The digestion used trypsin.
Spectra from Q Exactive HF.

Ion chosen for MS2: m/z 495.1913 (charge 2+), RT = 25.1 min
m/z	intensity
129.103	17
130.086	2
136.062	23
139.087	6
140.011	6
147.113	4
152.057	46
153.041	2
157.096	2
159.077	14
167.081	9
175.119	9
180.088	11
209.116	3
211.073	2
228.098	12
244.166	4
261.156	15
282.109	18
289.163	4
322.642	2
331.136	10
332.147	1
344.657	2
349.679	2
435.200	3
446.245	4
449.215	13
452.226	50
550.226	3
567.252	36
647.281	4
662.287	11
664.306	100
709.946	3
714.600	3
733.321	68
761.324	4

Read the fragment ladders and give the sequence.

Charge 2+ and m/z 495.1913 put the neutral mass of the precursor at 988.368 Da.

The y series goes from the C-terminus, and its starting value is water plus a proton (19.018):
y1 175.119: +156.101 = R
y2 289.163: +114.044 = N
y3 452.226: +163.063 = Y
y4 567.252: +115.026 = D
y5 664.306: +97.054 = P
Mass difference, last y ion to MH+: 325.07 = a gap, left open

So far the sequence reads <gap 325.07>PDYNR, with masses in place of the unread parts.

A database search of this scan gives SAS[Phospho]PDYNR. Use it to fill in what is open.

325.07 Da is SAS[Phospho], whose residues add up to 325.068.
Calculated mass 988.365 Da; observed 988.368 Da.

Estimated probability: 99%
Fragment annotation:
664.306  y5
733.321  y6-H3PO4
452.226  y3
567.252  y4
159.077  b2
228.098  b3-H3PO4
175.119  y1
647.281  y5-NH3
289.163  y2
550.226  y4-NH3
435.200  y3-NH3